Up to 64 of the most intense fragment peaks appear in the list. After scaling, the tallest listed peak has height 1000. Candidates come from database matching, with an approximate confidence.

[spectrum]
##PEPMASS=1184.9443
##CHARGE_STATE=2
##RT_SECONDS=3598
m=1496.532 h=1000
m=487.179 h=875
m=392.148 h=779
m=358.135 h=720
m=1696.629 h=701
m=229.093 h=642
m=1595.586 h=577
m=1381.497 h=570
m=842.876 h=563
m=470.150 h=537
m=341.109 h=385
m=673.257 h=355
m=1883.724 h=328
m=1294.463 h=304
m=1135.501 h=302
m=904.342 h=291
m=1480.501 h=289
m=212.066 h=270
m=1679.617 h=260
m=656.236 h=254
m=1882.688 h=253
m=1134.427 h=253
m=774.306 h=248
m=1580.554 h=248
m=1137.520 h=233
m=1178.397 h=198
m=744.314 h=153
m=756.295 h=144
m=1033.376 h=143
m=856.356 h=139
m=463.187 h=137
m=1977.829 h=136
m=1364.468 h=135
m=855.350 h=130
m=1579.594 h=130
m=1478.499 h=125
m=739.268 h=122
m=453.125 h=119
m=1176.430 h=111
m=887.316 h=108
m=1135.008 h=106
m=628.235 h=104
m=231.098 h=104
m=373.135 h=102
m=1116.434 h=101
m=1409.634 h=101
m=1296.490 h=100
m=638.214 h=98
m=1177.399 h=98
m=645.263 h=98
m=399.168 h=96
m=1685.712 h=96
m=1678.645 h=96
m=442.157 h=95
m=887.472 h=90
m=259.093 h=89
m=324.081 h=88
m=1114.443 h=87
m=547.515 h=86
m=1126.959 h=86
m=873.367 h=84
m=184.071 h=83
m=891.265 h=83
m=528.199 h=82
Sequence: NNEEWTVDSC(+57.02)TEC(+57.02)HC(+57.02)QNSV (prob. 0.99)
Modified residues: carbamidomethylation on C10, carbamidomethylation on C13 and carbamidomethylation on C15 | Chemical formula: C92H137N29O39S3 | Calculated mass: 2367.8791 Da | Precursor mass error: -2.1 ppm | From protein: Thrombospondin-1 (THBS1, P07996) | Residues: 327-345 | Organism: Homo sapiens
Annotation:
* 212.066 = b2-NH3
* 229.093 = b2
* 231.098 = int(TE)
* 259.093 = int(EE)
* 341.109 = b3-NH3
* 358.135 = b3
* 373.135 = int(NEE)
* 470.150 = b4-NH3
* 487.179 = b4
* 645.263 = a5
* 656.236 = b5-NH3
* 673.257 = b5
* 744.314 = y6
* 756.295 = b6-H2O
* 774.306 = b6
* 855.350 = b7-H2O
* 856.356 = b7-NH3
* 873.367 = b7
* 887.316 = y7-NH3
* 904.342 = y7
* 1033.376 = y8
* 1116.434 = y9-H2O
* 1134.427 = y9
* 1176.430 = precursor-NH3^2
* 1294.463 = y10
* 1364.468 = y11-NH3
* 1381.497 = y11
* 1478.499 = y12-H2O
* 1496.532 = y12
* 1595.586 = y13
* 1678.645 = y14-H2O
* 1679.617 = y14-NH3
* 1696.629 = y14
* 1882.688 = y15

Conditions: The sample was sourced from Homo sapiens. Recorded for this sample: material: peripheral blood mononuclear cell nuclear extract; treatment: none (nuclear proteome); extract: nuclear extract, FASP digest; method: label-free, SAX fractionation; fraction: SAX pH 3. The fragmentation method was HCD.